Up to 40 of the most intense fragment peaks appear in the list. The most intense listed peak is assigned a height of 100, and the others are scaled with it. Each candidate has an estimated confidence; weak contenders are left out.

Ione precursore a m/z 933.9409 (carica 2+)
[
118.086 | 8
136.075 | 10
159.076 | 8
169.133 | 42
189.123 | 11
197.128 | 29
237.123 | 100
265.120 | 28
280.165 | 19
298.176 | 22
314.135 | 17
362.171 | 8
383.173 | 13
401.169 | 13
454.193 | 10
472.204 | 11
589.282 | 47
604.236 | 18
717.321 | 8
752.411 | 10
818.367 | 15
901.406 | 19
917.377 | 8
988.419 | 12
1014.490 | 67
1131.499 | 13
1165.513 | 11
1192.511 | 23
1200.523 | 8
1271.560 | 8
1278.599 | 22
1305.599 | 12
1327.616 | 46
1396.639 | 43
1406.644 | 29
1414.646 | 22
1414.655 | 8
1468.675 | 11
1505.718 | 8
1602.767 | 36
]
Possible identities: {"TYPVTIGFHC[+45.9877]LPTDSAV": "99%"}
Formula: C84H127N19O25S2
Monoisotopic mass: 1865.8692 Da
Precursor mass error: -1.0 ppm
Backbone bonds with an ion: 10 of 16
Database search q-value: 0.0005
Observed mass: 1865.867 Da
Stretches of unproven order: T1-Y2, G7-F8, H9-C10, P12-S15
Explained peaks: 118.09 (y1); 189.12 (y2); 589.28 (y6); 988.42 (y9); 1192.51 (y11); 1305.60 (y12); 1406.64 (y13); 1505.72 (y14); 1602.77 (y15); 265.12 (b2); 362.17 (b3); 1165.51 (b10); 1278.60 (b11); 237.12 (a2); 159.08 (internal-SA); 169.13 (internal-PV-CO); 197.13 (internal-PV); 280.17 (internal-PVT-H2O); 298.18 (internal-PVT); 314.14 (internal-PTD); 401.17 (internal-PTDS); 472.20 (internal-PTDSA); 136.08 (imm. Y)

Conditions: The biological source of the sample is Acipenser baerii. Peptides were generated by digestion with trypsin. Data acquired on Orbitrap Exploris 480.